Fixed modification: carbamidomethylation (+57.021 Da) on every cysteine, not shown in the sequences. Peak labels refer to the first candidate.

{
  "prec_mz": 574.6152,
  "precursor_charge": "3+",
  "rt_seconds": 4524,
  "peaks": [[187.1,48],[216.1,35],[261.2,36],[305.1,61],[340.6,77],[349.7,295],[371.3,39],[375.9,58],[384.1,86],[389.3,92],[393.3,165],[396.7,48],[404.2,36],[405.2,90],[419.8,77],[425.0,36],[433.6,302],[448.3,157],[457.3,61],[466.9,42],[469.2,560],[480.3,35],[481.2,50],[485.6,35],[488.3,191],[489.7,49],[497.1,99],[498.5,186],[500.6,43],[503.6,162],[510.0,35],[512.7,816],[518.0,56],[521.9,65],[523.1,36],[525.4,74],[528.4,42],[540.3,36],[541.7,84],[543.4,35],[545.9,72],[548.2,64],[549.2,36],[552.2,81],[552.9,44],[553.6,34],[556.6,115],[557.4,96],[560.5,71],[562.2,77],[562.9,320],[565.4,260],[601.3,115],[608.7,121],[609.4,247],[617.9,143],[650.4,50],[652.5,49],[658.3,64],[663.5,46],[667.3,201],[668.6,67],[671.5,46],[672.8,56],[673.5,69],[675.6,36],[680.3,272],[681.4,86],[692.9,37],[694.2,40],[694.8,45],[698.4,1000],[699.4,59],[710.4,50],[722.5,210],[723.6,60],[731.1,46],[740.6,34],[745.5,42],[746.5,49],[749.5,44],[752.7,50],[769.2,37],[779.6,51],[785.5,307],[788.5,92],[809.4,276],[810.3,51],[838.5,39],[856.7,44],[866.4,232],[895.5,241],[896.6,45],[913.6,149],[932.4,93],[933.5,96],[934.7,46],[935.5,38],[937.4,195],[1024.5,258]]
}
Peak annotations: -
Suggested sequence: unassigned

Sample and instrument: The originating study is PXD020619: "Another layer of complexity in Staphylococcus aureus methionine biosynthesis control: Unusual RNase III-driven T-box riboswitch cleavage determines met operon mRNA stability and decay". The sample originates from Staphylococcus aureus subsp. aureus str. Newman. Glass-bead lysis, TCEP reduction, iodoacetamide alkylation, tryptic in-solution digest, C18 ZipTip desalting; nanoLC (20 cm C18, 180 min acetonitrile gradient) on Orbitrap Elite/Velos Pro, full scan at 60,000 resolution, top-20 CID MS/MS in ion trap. Recorded for this sample: strain: Newman; material: cells; medium: chemically defined medium without methionine; treatment: methionine addition after methionine deprivation; dose: 10 mM methionine; time: 60 min after methionine addition; method: Orbitrap Elite, label-free. enzyme=trypsin. Spectra were acquired by CID fragmentation. Low-resolution MS/MS; allow 0.5 m/z on fragment masses.